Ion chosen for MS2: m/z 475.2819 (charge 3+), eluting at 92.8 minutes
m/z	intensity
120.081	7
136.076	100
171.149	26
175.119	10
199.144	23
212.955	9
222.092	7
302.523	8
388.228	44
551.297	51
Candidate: VVIALTYIYGVGR, 0.90
Formula: C68H110N16O17; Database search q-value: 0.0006
Labelled peaks: 136.076 = immonium Y; 171.149 = a2; 175.119 = y1; 199.144 = b2; 388.228 = y4; 551.297 = y5

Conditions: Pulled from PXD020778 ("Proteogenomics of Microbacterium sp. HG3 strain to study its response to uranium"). The sample analysed here came from Microbacterium sp. The sample: strain: HG3. Cleaved with trypsin. Which instrument? Q Exactive HF.